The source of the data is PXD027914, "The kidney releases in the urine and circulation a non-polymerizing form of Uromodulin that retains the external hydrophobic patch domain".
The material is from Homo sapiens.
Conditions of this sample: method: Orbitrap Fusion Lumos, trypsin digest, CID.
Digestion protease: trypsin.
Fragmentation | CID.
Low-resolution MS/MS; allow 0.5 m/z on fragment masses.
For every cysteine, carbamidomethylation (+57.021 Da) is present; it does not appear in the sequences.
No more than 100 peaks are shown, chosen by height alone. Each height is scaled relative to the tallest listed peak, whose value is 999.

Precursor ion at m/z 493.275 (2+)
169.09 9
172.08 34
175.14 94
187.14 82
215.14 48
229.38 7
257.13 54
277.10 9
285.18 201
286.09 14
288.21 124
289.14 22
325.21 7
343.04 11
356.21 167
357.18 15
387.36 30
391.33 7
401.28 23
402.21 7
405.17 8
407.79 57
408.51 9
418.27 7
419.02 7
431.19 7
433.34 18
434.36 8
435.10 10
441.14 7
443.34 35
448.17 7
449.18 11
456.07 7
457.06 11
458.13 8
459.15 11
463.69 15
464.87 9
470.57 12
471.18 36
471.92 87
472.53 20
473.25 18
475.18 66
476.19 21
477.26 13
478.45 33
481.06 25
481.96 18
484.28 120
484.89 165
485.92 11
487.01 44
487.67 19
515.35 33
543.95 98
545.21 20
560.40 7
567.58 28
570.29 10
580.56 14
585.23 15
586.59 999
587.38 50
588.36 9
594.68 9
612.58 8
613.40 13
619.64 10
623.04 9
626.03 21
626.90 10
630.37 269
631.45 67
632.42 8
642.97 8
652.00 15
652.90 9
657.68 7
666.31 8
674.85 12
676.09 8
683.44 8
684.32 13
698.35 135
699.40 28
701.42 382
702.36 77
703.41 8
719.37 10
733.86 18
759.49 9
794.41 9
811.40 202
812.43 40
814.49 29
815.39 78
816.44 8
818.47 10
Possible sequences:
1. [Carbamyl]-GALADNLLR	strong, 90%
Monoisotopic mass: 984.5352 Da | Share of listed intensity explained: 46% | Protein: Dipeptidase 1 (DPEP1, P16444)
Explained peaks: 172.08 is b2, 175.14 is y1, 257.13 is a3, 285.18 is b3, 288.21 is y2, 356.21 is b4, 357.18 is b4 13C, 401.28 is y3, 402.21 is y3 13C, 407.79 is y7^2, 471.18 is b5, 484.28 is prec-18^2, 515.35 is y4, 630.37 is y5, 631.45 is y5 13C, 698.35 is b7, 699.40 is b7 13C, 701.42 is y6, 702.36 is y6 13C, 811.40 is b8, 812.43 is b8 13C, 814.49 is y7